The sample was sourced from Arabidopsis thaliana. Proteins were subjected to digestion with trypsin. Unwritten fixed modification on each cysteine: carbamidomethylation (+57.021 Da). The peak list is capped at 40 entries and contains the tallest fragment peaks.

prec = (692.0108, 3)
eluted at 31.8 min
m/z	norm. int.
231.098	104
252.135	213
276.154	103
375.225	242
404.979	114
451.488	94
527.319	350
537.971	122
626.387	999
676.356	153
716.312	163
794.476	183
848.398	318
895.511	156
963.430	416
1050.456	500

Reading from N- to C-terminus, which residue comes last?
K = lysine.

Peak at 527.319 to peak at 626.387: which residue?
The two peaks differ by 99.068; this matches valine (V), residue mass 99.068.

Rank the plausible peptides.
KAEVVVPATESDGDDSVVEK - secure

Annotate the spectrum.
m/z 231.098: internal TE
m/z 276.154: y2
m/z 375.225: y3
m/z 527.319: b5
m/z 626.387: b6
m/z 676.356: y6
m/z 716.312: y14-NH3^2
m/z 794.476: b8
m/z 848.398: y8
m/z 895.511: b9
m/z 963.430: y9
m/z 1050.456: y10

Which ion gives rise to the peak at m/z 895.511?
Identity of m/z 895.511: b9 - the first 9 residues (KAEVVVPAT), charge 1+.

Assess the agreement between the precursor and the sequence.
Theoretical m/z 692.0111; mass error -0.4 ppm.